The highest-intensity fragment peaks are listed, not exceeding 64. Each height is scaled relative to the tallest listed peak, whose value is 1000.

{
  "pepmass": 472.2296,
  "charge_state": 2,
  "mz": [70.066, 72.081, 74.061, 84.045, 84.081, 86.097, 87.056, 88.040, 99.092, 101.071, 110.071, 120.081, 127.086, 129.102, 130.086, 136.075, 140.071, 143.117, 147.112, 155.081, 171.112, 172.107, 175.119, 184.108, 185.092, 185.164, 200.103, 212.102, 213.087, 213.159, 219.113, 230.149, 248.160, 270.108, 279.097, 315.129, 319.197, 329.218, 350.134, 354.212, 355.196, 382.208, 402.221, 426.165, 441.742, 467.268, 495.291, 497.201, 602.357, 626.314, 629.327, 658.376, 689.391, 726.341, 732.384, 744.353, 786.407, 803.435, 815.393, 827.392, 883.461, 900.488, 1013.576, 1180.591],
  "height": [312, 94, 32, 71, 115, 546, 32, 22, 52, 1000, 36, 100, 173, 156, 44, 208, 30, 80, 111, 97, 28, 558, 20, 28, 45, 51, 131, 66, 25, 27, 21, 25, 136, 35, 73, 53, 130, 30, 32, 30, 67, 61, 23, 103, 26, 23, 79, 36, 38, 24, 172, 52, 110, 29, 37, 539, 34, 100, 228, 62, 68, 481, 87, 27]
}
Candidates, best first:
* [Carbamidomethyl]-AADYFATK - 80%
Measured neutral mass: 942.445 Da
Peak labels: 101.071 a1 | 172.107 a2 | 744.353 y6 | 815.393 y7 | 136.075 immonium Y | 629.327 y5 | 129.102 y1-H2O | 248.160 y2 | 200.103 b2 | 319.197 y3 | 84.081 immonium K-NH3 | 147.112 y1 | 426.165 int DYF | 120.081 immonium F | 279.097 int DY | 315.129 b3 | 130.086 y1-NH3 | 497.201 int ADYF | 74.061 immonium T | 350.134 int ADY | 726.341 y6-H2O | 230.149 y2-H2O | 88.040 immonium D | 219.113 int FA

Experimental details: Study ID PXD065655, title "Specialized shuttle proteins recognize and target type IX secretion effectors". The sample was prepared from Flavobacterium johnsoniae. The sample: strain: CJ1827 (streptomycin-resistant derivative of ATCC 17061); material: cell lysate; medium: Casitone Yeast Extract (CYE); extract: anti-GFP co-immunoprecipitation after DSSO cross-linking. Proteolysis was carried out with trypsin. What were the spectra measured on? Q Exactive Plus. Peaks come from MaxQuant's processed lists, in which most multiply charged fragments are given as 1+.